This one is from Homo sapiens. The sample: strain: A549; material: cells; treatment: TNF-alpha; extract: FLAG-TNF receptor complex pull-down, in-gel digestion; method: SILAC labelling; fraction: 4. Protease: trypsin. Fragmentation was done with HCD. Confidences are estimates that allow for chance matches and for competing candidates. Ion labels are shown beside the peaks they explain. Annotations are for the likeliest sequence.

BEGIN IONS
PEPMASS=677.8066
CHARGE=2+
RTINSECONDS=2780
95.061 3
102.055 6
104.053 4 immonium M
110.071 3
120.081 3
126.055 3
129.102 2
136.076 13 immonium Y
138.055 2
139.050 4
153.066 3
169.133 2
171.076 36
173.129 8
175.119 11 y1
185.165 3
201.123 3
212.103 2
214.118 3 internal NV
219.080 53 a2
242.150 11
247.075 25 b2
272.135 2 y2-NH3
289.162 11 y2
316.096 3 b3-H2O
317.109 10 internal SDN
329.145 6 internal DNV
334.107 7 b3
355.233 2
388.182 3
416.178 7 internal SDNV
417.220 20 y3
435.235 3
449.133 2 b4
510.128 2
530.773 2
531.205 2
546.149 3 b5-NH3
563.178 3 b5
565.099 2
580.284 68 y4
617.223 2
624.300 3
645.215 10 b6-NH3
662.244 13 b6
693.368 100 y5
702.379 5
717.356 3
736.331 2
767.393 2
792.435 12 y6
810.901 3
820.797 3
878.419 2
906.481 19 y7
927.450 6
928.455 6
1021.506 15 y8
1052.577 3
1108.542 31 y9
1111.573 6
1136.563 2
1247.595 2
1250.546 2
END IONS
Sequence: DMSDNVLYQNR 99%
Modified residues: none | Elemental formula: C55H87N17O21S | Theoretical neutral mass: 1353.5983 Da | Precursor error: +0.2 ppm | Matched intensity: 73% | Bond coverage: 9 of 10 | Protein match: Highly divergent homeobox (HDX, Q7Z353) | Organism: Homo sapiens